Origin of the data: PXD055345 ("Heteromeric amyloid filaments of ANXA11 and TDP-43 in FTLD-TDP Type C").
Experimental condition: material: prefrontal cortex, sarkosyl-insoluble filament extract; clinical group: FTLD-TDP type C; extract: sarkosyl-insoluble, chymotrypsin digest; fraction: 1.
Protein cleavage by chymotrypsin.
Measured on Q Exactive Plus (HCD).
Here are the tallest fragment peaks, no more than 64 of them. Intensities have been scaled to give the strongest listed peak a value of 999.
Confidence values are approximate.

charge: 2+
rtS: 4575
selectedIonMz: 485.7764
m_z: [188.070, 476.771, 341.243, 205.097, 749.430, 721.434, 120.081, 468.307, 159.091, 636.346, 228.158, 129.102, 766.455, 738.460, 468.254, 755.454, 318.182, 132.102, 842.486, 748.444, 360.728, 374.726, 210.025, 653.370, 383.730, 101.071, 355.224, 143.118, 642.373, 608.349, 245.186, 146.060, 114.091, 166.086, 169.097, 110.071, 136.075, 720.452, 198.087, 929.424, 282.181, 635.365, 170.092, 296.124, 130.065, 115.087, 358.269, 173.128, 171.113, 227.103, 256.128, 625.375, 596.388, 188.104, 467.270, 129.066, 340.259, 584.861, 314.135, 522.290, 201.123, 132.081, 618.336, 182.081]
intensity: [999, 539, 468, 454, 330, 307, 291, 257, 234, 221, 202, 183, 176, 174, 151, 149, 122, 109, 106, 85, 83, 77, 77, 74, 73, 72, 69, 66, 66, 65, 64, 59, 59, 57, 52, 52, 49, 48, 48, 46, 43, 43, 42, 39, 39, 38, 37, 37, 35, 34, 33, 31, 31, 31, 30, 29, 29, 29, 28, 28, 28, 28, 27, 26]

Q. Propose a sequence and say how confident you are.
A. QSLRPALW (99%)

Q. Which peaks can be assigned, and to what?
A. 476.771 (prec-H2O++), 205.097 (y1), 749.430 (b7-NH3), 159.091 (imm W), 636.346 (b6-NH3), 766.455 (b7), 738.460 (a7), 468.254 (b4-NH3), 755.454 (y6), 318.182 (y2), 842.486 (y7), 748.444 (b7-H2O), 374.726 (b7-H2O++), 653.370 (b6), 383.730 (b7++), 101.071 (a1), 642.373 (y5), 169.097 (internal-PA), 198.087 (b2-H2O), 282.181 (internal-PAL), 635.365 (b6-H2O), 173.128 (internal-SL-CO), 625.375 (a6), 188.104 (a2), 467.270 (b4-H2O), 201.123 (internal-SL)